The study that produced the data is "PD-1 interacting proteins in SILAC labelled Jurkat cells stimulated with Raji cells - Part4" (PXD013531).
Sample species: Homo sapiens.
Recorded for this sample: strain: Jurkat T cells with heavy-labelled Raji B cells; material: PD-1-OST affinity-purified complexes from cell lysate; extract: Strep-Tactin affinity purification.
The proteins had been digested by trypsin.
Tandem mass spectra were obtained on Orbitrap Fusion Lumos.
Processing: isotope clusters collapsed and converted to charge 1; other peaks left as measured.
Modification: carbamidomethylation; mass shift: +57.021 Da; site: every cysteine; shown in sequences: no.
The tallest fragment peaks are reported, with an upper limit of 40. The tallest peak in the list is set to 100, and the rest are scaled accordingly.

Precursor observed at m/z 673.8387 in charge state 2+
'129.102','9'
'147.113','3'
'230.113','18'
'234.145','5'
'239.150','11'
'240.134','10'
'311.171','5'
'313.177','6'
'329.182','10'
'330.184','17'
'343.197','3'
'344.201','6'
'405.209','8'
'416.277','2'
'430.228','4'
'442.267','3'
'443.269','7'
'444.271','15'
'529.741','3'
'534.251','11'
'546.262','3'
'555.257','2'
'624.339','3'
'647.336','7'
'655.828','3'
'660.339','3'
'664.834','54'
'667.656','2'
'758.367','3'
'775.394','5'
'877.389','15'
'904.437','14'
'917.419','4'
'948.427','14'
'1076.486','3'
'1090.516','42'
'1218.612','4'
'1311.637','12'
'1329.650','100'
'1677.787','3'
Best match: QKWEQIEGNSK
Probability: 0.99
Mods: none
Chemical formula: C58H91N17O20
Calculated monoisotopic mass: 1345.6626 Da
Error: +0.2 ppm
Intensity explained: 41%
Cleavages seen: 9 of 10
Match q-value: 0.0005
Precursor neutral mass: 1345.663 Da
Order taken from the database: G8-N9
Labelled peaks:
147.113	y1
234.145	y2
405.209	y4
534.251	y5
647.336	y6
775.394	y7
904.437	y8
1090.516	y9
1218.612	y10
129.102	y1-H2O
758.367	y7-NH3
239.150	b2-H2O
240.134	b2-NH3
555.257	b4-NH3
664.834	precursor-H2O^2